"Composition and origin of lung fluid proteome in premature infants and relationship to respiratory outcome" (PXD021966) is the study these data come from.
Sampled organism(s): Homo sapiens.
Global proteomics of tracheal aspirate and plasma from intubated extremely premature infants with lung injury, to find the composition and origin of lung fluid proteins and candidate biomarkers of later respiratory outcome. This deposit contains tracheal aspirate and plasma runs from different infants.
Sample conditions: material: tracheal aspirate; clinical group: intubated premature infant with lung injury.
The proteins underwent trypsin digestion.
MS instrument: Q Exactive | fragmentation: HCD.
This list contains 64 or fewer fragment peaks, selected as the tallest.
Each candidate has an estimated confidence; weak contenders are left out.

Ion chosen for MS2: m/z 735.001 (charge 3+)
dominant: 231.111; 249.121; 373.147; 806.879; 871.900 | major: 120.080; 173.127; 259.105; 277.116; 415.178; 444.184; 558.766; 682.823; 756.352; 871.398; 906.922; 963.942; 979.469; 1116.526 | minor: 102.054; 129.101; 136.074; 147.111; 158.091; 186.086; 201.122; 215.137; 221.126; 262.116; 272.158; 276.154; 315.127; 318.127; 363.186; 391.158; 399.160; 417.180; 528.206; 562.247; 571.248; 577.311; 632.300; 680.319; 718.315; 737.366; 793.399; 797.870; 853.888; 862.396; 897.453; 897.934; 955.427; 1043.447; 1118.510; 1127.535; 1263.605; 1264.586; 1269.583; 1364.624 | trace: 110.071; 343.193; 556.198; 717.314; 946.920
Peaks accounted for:
b3-H2O	373.147
a2	249.121
y14++	806.879
y15++ iso1	871.900
imm F	120.080
y15++	871.398
y13++	756.352
y16++	906.922
b2-H2O	259.105
y17++	963.942
y10	1116.526
b4-H2O	444.184
y12++	682.823
y9	979.469
int. LS-CO	173.127
b2	277.116
y10++	558.766
int. LS	201.122
y15-H2O++	862.396
y3	363.186
y1	147.111
a1	102.054
y11++	632.300
y6	680.319
y1-H2O	129.101
y11	1263.605
int. NA	186.086
b3	391.158
y14-H2O++	797.870
y7	793.399
int. NAE	315.127
y12	1364.624
int. NA-CO	158.091
b17-H2O++	955.427
y5	577.311
int. FN	262.116
int. TL	215.137
y2	276.154
imm H	110.071
Sequences that fit:
1. EFNAETFTFHADICTLSEK (confidence 0.99)
Mods: none; Chemical formula: C98H143N23O33S; Calculated monoisotopic mass: 2201.9939 Da; Intensity explained: 76%; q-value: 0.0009; Species: Homo sapiens; Measured neutral mass: 2201.981 Da